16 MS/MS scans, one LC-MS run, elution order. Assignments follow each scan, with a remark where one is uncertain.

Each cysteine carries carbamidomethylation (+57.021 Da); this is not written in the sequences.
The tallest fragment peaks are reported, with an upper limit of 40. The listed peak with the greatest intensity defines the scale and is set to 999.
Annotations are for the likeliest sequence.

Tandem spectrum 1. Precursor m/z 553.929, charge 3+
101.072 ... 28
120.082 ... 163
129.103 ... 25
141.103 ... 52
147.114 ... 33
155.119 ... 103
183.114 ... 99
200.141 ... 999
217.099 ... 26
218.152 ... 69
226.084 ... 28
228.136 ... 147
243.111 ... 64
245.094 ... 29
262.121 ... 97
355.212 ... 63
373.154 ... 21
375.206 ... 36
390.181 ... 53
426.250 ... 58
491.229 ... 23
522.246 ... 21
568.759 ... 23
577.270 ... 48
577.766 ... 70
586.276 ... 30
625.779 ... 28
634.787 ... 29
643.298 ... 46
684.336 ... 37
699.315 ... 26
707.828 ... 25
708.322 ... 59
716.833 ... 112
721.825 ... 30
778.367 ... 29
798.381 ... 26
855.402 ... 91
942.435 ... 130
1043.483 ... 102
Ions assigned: 147.114 y1, 218.152 y2, 355.212 y3, 426.250 y4, 684.336 y6, 798.381 y7, 855.402 y8, 942.435 y9, 1043.483 y10, 522.246 y10^2, 586.276 y11^2, 643.298 y12^2, 716.833 y13^2, 228.136 b2, 375.206 b3, 721.825 b13^2, 129.103 y1-H2O, 577.270 y11-H2O^2, 577.766 y11-NH3^2, 634.787 y12-NH3^2, 707.828 y13-H2O^2, 708.322 y13-NH3^2, 200.141 a2, 243.111 internal-NQ, 262.121 internal-FN, 390.181 internal-FNQ, 491.229 internal-FNQT, 101.072 Imm-Q, 120.082 Imm-F
Suggested sequence: NIFNQTSGNEEAHAK (confidence 99%)
Calculated mass: 1658.7649 Da
Precursor neutral mass: 1658.765 Da

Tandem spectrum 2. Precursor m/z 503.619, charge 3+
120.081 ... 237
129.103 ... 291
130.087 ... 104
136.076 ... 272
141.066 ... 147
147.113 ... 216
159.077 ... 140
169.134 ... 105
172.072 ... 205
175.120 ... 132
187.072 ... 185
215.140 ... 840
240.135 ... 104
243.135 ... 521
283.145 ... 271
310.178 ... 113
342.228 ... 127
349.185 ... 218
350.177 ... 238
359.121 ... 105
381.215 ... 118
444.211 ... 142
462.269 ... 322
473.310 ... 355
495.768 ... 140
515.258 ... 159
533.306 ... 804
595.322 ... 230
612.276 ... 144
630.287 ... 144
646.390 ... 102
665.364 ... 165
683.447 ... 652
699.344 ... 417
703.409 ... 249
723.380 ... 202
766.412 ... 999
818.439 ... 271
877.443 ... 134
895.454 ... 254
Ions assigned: 147.113 y1, 473.310 y4, 683.447 y6, 342.228 y6^2, 172.072 b2, 630.287 b7, 129.103 y1-H2O, 130.087 y1-NH3, 612.276 b7-H2O
Suggested sequence: NGSQVSGPVPLPTKK (confidence 90%)
Calculated mass: 1507.8358 Da
Precursor neutral mass: 1507.835 Da

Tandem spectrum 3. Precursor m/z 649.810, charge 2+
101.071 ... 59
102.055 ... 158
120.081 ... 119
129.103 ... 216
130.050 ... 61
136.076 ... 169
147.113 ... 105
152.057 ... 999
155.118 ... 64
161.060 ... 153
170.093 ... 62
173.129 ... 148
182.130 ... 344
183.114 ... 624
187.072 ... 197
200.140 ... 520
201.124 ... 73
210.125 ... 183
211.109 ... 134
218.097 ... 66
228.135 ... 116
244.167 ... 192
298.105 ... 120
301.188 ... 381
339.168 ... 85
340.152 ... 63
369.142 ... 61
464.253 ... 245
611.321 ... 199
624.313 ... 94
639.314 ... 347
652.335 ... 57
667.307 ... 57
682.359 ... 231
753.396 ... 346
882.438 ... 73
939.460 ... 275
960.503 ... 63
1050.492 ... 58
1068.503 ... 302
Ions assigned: 624.313 y6, 102.055 Imm-E, 120.081 Imm-F, 136.076 Imm-Y
Suggested sequence: FGGEGNIYASAGR (confidence 60%)
Precursor neutral mass: 1297.605 Da
Another precursor seems to contribute: QVEGEAAFYGPK, charge 2, m/z 648.32; its peaks: 147.113 y1, 228.135 b2, 244.167 y2, 301.188 y3, 464.253 y4, 611.321 y5, 682.359 y6, 753.396 y7, 882.438 y8, 939.460 y9, 1068.503 y10

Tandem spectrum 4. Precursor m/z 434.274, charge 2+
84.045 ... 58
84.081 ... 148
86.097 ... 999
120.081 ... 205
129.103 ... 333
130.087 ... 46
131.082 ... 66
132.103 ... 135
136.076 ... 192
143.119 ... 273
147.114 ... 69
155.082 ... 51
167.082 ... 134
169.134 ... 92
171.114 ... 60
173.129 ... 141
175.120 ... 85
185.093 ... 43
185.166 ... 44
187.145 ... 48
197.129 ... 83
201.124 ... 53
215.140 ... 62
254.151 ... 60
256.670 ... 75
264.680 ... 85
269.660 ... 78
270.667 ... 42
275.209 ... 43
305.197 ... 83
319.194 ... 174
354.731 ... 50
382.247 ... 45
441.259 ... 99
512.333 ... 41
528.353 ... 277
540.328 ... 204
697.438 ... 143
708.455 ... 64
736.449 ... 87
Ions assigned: 175.120 y1, 697.438 y7, 171.114 b2, 143.119 a2, 86.097 Imm-L/I
Suggested sequence: GLAPALGLR (confidence 80%)
Precursor neutral mass: 866.533 Da

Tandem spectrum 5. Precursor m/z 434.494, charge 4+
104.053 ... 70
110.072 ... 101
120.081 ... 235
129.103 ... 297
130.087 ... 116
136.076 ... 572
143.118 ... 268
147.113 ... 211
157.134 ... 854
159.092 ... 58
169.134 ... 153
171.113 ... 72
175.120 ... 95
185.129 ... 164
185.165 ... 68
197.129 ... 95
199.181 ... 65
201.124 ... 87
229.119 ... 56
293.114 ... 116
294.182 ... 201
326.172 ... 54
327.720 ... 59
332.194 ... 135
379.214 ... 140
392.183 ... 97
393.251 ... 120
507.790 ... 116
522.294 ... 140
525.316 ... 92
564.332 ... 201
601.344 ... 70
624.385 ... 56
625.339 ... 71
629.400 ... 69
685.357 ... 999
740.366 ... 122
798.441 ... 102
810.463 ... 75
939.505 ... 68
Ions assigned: 147.113 y1, 332.194 y4, 629.400 y7, 522.294 y15^3, 171.113 b2, 129.103 y1-H2O, 130.087 y1-NH3, 201.124 y2-NH3, 143.118 a2, 110.072 Imm-H, 120.081 Imm-F
Suggested sequence: AVDDPKHPFVAIIGGAK (confidence 90%)
Calculated mass: 1733.9465 Da
Precursor neutral mass: 1733.947 Da

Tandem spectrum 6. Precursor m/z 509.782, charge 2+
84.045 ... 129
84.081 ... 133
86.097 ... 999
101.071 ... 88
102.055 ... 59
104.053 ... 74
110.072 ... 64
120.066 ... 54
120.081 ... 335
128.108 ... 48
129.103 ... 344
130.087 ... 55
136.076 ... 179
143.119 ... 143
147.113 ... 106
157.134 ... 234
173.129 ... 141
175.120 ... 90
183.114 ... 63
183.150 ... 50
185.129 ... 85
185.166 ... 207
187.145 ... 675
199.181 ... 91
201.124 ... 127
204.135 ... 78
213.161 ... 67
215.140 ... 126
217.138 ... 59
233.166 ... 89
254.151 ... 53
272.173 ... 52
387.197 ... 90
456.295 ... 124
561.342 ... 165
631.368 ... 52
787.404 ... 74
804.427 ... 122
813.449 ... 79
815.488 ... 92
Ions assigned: 147.113 y1, 204.135 y2, 561.342 y5, 804.427 y7, 215.140 b2, 129.103 y1-H2O, 130.087 y1-NH3, 787.404 y7-NH3, 187.145 a2, 84.045 Imm-Q-NH3, 84.081 Imm-K-NH3, 86.097 Imm-L/I, 101.071 Imm-Q, 120.081 Imm-F
Suggested sequence: TIQDPFIGK (confidence 95%)
Calculated mass: 1017.5495 Da
Precursor neutral mass: 1017.549 Da

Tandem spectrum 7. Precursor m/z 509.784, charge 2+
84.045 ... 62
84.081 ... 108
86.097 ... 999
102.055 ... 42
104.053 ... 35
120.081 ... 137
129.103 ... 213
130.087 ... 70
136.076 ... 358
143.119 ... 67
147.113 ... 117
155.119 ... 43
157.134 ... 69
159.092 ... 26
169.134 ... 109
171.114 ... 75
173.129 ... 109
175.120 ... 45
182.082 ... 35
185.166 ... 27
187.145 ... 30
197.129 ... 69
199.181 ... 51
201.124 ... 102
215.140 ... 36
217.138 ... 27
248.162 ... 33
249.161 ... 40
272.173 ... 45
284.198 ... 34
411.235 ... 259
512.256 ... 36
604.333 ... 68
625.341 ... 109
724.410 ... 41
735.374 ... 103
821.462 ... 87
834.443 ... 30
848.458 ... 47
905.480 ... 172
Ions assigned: 147.113 y1, 248.162 y2, 604.333 y5, 735.374 y6, 848.458 y7, 905.480 y8, 171.114 b2, 284.198 b3, 129.103 y1-H2O, 130.087 y1-NH3, 512.256 b5-NH3, 143.119 a2, 187.145 internal-LT-CO, 197.129 internal-LT-H2O, 215.140 internal-LT, 84.045 Imm-E-H2O, 84.081 Imm-K-NH3, 86.097 Imm-L/I, 102.055 Imm-E, 104.053 Imm-M
Suggested sequence: IGLMNELTK (confidence 99%)
Calculated mass: 1017.5529 Da
Precursor neutral mass: 1017.553 Da

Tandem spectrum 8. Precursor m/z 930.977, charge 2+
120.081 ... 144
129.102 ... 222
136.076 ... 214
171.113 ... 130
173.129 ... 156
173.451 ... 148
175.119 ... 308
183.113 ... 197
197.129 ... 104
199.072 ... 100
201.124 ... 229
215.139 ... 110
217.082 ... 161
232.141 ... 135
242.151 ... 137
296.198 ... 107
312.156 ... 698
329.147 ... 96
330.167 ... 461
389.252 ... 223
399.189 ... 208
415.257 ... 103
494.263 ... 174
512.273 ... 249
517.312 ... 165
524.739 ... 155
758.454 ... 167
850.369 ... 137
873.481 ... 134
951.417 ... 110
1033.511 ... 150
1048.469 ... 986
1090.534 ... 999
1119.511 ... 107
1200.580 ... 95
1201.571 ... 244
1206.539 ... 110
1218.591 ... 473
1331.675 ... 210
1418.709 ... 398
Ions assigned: 175.119 y1, 389.252 y3, 517.312 y4, 758.454 y6, 873.481 y7, 1033.511 y8, 1090.534 y9, 1218.591 y10, 1331.675 y11, 1418.709 y12, 201.124 b2, 330.167 b3, 1200.580 y10-H2O, 1201.571 y10-NH3, 183.113 b2-H2O, 312.156 b3-H2O, 512.273 b5-H2O, 173.129 a2, 197.129 internal-TL-H2O, 199.072 internal-SE-H2O, 215.139 internal-TL, 217.082 internal-SE, 242.151 internal-LQ
Suggested sequence: ISEISLQGCDQLQTLR (confidence 99%)
Calculated mass: 1859.9411 Da
Precursor neutral mass: 1859.939 Da

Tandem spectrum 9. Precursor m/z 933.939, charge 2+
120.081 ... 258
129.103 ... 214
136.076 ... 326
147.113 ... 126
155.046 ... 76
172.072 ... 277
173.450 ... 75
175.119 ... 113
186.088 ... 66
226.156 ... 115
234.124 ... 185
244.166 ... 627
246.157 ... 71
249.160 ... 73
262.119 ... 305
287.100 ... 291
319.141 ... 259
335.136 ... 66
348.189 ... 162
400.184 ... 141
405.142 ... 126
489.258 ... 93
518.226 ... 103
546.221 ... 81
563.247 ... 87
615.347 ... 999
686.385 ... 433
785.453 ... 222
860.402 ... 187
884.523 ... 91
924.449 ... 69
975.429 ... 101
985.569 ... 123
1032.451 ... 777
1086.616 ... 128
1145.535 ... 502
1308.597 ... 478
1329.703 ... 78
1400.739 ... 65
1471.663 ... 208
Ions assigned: 147.113 y1, 244.166 y2, 172.072 b2, 335.136 b3, 129.103 y1-H2O, 226.156 y2-H2O, 155.046 b2-NH3, 405.142 b4-NH3, 120.081 Imm-F, 136.076 Imm-Y
Suggested sequence: GNYSMFFEKYEQVPK (confidence 90%)
Calculated mass: 1865.8658 Da
Precursor neutral mass: 1865.863 Da
Another precursor seems to contribute: NFGFANETTVVAPGINSK, charge 2, m/z 933.47; its peaks: 262.119 b2, 319.141 b3, 348.189 y3, 615.347 y6, 686.385 y7, 785.453 y8, 884.523 y9, 985.569 y10, 1086.616 y11, 1329.703 y13, 1400.739 y14

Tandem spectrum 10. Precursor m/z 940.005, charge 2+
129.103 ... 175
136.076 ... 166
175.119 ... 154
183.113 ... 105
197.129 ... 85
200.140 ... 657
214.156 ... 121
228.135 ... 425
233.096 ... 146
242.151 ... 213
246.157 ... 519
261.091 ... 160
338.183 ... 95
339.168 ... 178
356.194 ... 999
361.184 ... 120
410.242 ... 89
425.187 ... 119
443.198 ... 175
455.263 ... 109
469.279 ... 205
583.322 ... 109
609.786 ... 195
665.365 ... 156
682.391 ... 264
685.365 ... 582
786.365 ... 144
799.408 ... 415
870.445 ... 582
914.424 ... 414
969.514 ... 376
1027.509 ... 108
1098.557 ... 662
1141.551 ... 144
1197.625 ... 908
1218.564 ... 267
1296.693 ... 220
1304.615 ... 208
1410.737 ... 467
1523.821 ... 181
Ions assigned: 175.119 y1, 246.157 y2, 361.184 y3, 685.365 y6, 799.408 y7, 870.445 y8, 969.514 y9, 1098.557 y10, 1197.625 y11, 1296.693 y12, 1410.737 y13, 1523.821 y14, 228.135 b2, 356.194 b3, 469.279 b4, 583.322 b5, 682.391 b6, 338.183 b3-H2O, 339.168 b3-NH3, 665.365 b6-NH3, 200.140 a2, 214.156 internal-IQ-CO, 242.151 internal-IQ, 455.263 internal-QINV
Suggested sequence: NIQINVVEVANPNLDAR (confidence 99%)
Calculated mass: 1877.9959 Da
Precursor neutral mass: 1877.995 Da

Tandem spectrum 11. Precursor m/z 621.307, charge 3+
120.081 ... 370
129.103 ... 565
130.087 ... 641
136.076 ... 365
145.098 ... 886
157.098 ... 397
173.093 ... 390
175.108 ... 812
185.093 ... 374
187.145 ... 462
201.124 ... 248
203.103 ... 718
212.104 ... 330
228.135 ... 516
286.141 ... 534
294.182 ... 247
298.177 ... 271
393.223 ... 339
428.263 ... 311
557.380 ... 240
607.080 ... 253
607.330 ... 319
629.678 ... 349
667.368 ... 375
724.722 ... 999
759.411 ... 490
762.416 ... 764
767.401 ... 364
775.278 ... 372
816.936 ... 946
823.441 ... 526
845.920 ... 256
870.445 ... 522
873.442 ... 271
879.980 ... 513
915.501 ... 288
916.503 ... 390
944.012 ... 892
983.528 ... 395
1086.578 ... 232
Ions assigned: 870.445 y8, 983.528 y9, 173.093 b2, 129.103 y1-H2O, 130.087 y1-NH3, 145.098 a2, 136.076 Imm-Y
Suggested sequence: TADYEWLLSANLSHNK (confidence 60%)
Precursor neutral mass: 1860.899 Da

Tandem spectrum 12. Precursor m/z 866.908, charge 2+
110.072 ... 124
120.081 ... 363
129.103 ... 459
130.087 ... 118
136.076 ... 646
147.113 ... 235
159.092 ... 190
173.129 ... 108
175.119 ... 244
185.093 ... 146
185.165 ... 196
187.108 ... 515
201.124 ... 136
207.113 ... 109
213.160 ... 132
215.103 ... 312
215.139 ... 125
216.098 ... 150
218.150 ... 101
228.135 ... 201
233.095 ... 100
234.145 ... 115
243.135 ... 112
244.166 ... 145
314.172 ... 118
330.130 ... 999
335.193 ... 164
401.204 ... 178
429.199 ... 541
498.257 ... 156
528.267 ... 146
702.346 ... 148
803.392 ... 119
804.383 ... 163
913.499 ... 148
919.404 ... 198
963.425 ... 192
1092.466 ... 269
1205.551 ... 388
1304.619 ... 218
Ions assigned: 147.113 y1, 234.145 y2, 335.193 y3, 498.257 y4, 702.346 y6, 803.392 y7, 963.425 y8, 1092.466 y9, 1205.551 y10, 1304.619 y11, 215.103 b2, 330.130 b3, 429.199 b4, 528.267 b5, 129.103 y1-H2O, 130.087 y1-NH3, 187.108 a2, 401.204 a4, 185.165 internal-VL-CO, 213.160 internal-VL, 215.139 internal-LE-CO, 243.135 internal-LE, 314.172 internal-VDV, 120.081 Imm-F, 136.076 Imm-Y
Suggested sequence: DVDVVLECTGFYTSK (confidence 99%)
Calculated mass: 1731.8026 Da
Precursor neutral mass: 1731.801 Da

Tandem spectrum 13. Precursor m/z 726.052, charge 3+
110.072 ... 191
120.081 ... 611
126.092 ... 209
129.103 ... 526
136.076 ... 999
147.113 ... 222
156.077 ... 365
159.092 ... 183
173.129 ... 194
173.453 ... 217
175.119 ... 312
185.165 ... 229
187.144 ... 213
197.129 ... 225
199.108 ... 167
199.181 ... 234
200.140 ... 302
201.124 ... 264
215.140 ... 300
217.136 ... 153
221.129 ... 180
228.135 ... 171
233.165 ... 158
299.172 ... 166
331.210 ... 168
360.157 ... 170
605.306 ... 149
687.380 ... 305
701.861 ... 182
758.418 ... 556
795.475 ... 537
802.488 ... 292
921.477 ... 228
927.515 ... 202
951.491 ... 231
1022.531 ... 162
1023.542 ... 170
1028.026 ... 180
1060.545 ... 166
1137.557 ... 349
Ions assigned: 175.119 y1, 331.210 y3, 687.380 y6, 758.418 y7, 921.477 y8, 1022.531 y9, 1137.557 y10, 795.475 b8, 360.157 internal-PFD, 120.081 Imm-F, 136.076 Imm-Y, 1023.542 y9 isotope
Suggested sequence: KGVPSIVNPFDTYAQEVGVR (confidence 90%)
Calculated mass: 2175.1324 Da
Precursor neutral mass: 2175.134 Da

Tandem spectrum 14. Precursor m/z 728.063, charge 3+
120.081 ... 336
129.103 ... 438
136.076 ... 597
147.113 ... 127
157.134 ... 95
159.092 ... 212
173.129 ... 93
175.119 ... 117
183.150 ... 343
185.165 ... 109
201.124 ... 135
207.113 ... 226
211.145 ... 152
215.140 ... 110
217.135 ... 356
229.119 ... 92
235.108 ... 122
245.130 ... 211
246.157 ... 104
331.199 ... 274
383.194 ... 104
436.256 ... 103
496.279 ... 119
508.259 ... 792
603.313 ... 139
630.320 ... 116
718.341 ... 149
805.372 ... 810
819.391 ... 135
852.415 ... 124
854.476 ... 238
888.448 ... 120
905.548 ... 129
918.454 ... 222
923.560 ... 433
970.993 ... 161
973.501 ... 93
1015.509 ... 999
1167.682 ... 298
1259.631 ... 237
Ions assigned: 175.119 y1, 246.157 y2, 603.313 y5, 718.341 y6, 805.372 y7, 918.454 y8, 1015.509 y9, 508.259 y9^2, 1259.631 y11, 630.320 y11^2, 923.560 b9, 1167.682 b11, 211.145 b4-NH3^2, 905.548 b9-H2O, 173.129 internal-IS-CO, 201.124 internal-IS, 217.135 internal-PF-CO, 229.119 internal-DI, 245.130 internal-PF, 383.194 internal-PVGE, 496.279 internal-PVGEI, 120.081 Imm-F
Suggested sequence: LKPVGEISVPFPISDIDEAR (confidence 90%)
Calculated mass: 2181.1681 Da
Precursor neutral mass: 2181.167 Da

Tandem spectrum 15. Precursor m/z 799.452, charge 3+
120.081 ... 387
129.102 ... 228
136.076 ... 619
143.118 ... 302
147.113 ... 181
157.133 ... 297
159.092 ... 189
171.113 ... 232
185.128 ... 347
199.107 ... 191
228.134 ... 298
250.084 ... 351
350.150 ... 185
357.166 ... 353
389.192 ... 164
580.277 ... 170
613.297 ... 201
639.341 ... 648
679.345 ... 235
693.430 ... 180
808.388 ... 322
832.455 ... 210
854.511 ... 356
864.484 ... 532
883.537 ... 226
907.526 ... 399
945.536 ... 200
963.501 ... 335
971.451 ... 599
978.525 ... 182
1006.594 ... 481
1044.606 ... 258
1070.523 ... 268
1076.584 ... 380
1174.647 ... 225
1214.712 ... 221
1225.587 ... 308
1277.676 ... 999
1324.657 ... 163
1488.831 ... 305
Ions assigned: 147.113 y1, 864.484 y8, 978.525 y9, 1277.676 y12, 639.341 y12^2, 171.113 b2, 907.526 b10, 1006.594 b11, 129.102 y1-H2O, 143.118 a2, 120.081 Imm-F
Suggested sequence: VAEPIGVVAAVIPTTNPTSTAIFK (confidence 90%)
Calculated mass: 2395.3363 Da
Precursor neutral mass: 2395.334 Da

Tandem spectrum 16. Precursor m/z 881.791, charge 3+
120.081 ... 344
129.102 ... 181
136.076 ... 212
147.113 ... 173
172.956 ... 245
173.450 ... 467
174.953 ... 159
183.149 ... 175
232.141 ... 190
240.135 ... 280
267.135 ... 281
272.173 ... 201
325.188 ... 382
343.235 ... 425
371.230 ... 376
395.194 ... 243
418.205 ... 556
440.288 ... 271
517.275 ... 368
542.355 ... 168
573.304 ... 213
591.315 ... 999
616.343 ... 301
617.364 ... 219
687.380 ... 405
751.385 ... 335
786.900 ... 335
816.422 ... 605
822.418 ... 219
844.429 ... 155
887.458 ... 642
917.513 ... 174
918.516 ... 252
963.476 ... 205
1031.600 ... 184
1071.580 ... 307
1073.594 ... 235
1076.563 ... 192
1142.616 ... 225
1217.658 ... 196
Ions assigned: 232.141 y2, 418.205 y4, 517.275 y5, 616.343 y6, 687.380 y7, 816.422 y8, 887.458 y9, 1071.580 y11, 1142.616 y12, 371.230 b4, 240.135 b3-H2O, 343.235 a4, 136.076 Imm-Y
Suggested sequence: VTGIPTYLENDANLAALAEAVVGEGR (confidence 90%)
Calculated mass: 2642.3552 Da
Precursor neutral mass: 2642.351 Da

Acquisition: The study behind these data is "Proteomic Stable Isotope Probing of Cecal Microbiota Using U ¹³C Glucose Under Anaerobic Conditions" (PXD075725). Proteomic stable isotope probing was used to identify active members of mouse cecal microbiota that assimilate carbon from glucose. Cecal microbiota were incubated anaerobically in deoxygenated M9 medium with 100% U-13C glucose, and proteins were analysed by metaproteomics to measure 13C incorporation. The sample: organism: mouse cecal microbiota; treatment: 100% U-13C glucose labelling; medium: deoxygenated M9 medium with 0.3 g/L sodium thioglycolate; setting: anaerobic incubation. Protease: trypsin. The measurements used Orbitrap Fusion Lumos as the mass spectrometer and HCD for fragmentation.